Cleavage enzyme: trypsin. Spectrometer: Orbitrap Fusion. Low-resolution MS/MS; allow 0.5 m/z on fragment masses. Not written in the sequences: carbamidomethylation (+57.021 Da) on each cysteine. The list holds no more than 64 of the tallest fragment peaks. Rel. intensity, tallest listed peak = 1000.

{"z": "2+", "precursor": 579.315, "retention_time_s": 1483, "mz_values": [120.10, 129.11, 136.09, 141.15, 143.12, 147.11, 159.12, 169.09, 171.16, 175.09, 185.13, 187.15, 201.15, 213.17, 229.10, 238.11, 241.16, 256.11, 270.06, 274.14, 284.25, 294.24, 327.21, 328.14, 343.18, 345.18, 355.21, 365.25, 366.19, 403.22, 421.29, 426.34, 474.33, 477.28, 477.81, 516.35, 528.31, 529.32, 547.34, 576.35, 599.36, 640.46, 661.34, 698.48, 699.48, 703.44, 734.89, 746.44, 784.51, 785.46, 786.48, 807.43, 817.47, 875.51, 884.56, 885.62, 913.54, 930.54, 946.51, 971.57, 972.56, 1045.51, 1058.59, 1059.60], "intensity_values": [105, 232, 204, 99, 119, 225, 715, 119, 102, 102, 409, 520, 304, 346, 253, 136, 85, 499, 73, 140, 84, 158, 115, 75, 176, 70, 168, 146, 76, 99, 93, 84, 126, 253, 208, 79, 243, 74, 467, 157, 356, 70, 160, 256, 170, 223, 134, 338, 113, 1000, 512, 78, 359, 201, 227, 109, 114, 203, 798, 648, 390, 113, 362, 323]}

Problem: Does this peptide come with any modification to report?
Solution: No modifications to list.

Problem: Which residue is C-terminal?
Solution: Lysine (K).

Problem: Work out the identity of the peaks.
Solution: 785.46 y7; 159.12 a2; 971.57 y9; 187.15 b2; 786.48 y7 iso1; 256.11 b3-18; 972.56 y9 iso1; 1058.59 y10; 599.36 y5; 698.48 y6; 528.31 y4; 129.11 y1-18; 884.56 y8; 147.11 y1; 136.09 imm Y; 355.21 b4-18; 294.24 y2; 365.25 y3; 274.14 b3; 169.09 b2-18; 885.62 y8 iso1; 120.10 imm F; 529.32 y4 iso1; 345.18 a4

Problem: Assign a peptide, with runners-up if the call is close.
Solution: VSSVSVAYAFK 0.99